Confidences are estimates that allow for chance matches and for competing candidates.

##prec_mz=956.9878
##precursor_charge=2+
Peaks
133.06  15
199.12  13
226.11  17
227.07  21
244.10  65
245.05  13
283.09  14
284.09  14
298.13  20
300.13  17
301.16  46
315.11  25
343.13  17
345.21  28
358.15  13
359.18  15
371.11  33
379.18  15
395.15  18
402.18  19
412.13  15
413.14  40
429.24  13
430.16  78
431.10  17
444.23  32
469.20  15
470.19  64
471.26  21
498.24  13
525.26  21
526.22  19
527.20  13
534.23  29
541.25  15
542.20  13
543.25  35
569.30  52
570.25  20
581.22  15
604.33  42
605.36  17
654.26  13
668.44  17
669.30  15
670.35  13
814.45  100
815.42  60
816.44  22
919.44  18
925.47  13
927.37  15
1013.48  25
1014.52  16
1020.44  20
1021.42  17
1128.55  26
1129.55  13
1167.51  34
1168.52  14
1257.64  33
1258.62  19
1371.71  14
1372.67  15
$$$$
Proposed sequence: DQGEILEDAQPIC(cam)VVVK (99%)
Modified residues: carbamidomethylation on C13; Chemical formula: C82H137N21O29S; Calculated monoisotopic mass: 1911.9612 Da; Explained intensity: 53%; Bonds covered: 11 of 16; From protein: Uncharacterized protein (Tery_3817, Q10Y13); Location: 49-65; Species: Trichodesmium erythraeum; Observed mass: 1911.961 Da; Order not shown by the fragments: D1-Q2, A9-Q10, P11-I12, V15-K17
Marked peaks: 345.21 = y3, 444.23 = y4, 604.33 = y5, 814.45 = y7, 1013.48 = y9, 1128.55 = y10, 1257.64 = y11, 244.10 = b2, 301.16 = b3, 430.16 = b4, 543.25 = b5, 925.47 = y8-NH3, 226.11 = b2-H2O, 227.07 = b2-NH3, 283.09 = b3-H2O, 284.09 = b3-NH3, 412.13 = b4-H2O, 413.14 = b4-NH3, 525.26 = b5-H2O, 402.18 = a4, 431.10 = b4 iso1, 605.36 = y5 iso1, 815.42 = y7 iso1, 1014.52 = y9 iso1, 1129.55 = y10 iso1, 1258.62 = y11 iso1

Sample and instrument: The sample originates from Trichodesmium erythraeum IMS101. Recorded for this sample: strain: IMS101. Cleavage enzyme: trypsin. The instrument in this experiment was Orbitrap Fusion. The fragment scans are low resolution (about ±0.5 m/z).